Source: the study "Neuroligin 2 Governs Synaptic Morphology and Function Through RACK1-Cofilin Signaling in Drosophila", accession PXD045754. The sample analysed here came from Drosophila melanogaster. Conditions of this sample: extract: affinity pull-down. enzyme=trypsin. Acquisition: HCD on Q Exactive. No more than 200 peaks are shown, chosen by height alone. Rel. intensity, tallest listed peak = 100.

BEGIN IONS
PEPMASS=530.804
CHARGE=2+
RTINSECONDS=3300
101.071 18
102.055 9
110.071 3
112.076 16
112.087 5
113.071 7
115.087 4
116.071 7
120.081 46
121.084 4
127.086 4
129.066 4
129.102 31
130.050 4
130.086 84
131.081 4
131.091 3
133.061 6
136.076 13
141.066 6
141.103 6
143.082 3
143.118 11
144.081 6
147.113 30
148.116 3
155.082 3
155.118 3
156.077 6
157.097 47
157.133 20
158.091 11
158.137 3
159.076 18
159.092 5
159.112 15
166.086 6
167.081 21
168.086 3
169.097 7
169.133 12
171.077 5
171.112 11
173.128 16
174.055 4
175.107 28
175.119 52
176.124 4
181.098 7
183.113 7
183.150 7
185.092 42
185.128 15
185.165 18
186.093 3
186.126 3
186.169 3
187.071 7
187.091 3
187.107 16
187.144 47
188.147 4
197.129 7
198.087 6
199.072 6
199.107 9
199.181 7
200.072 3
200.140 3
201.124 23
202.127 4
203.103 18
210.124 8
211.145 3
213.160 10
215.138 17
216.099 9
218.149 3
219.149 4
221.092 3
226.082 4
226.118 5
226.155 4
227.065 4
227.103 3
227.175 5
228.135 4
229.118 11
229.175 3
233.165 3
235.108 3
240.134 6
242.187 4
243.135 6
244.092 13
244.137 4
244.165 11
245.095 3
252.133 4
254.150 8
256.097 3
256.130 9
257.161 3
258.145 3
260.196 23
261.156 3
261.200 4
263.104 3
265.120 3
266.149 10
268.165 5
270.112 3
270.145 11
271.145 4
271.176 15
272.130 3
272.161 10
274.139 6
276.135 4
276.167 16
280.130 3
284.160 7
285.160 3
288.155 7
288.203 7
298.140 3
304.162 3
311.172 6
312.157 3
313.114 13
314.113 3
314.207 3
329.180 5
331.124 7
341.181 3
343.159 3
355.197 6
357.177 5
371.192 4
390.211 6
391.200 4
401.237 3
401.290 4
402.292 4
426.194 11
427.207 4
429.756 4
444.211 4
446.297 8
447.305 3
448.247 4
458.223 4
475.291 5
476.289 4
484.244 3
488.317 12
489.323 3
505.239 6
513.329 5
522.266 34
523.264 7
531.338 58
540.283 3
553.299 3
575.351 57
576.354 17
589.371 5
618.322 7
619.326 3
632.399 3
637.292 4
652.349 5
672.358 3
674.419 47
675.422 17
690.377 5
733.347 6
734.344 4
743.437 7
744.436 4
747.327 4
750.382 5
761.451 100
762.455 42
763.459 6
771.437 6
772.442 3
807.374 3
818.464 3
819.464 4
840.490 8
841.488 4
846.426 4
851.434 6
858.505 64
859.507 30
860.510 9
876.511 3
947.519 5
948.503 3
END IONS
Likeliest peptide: TTPSVSSLIR [confident]
Mods: none; Share of listed intensity explained: 34%; Bonds covered: 8 of 9; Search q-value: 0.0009; Source protein: Fatty acid synthase (FASN3, Q7PLB8); Species: Drosophila melanogaster; Residues whose order the peaks leave open: none
Marked peaks:
m/z 175.119: y1
m/z 288.203: y2
m/z 401.290: y3
m/z 488.317: y4
m/z 575.351: y5
m/z 674.419: y6
m/z 761.451: y7
m/z 858.505: y8
m/z 429.756: y8^2
m/z 203.103: b2
m/z 158.091: y1-NH3
m/z 271.176: y2-NH3
m/z 743.437: y7-H2O
m/z 840.490: y8-H2O
m/z 185.092: b2-H2O
m/z 175.107: a2
m/z 272.161: a3
m/z 256.130: int. SVS-H2O
m/z 266.149: int. PSV-H2O
m/z 270.145: int. SSL-H2O
m/z 274.139: int. SVS
m/z 284.160: int. PSV
m/z 288.155: int. SSL
m/z 314.207: int. SLI
m/z 371.192: int. PSVS
m/z 401.237: int. SSLI
m/z 458.223: int. PSVSS
m/z 112.087: R-NH3 immonium
m/z 176.124: y1 M+1
m/z 186.093: b2-H2O M+1
m/z 489.323: y4 M+1
m/z 576.354: y5 M+1
m/z 675.422: y6 M+1
m/z 744.436: y7-H2O M+1
m/z 762.455: y7 M+1
m/z 763.459: y7 M+2
m/z 841.488: y8-H2O M+1
m/z 859.507: y8 M+1
m/z 860.510: y8 M+2
Probably co-isolated: TLLDIDNTR/2 at m/z 530.78, with b2 215.138, y2 276.167, y3 390.211, y4 505.239, y5 618.322, y6 733.347, y7 846.426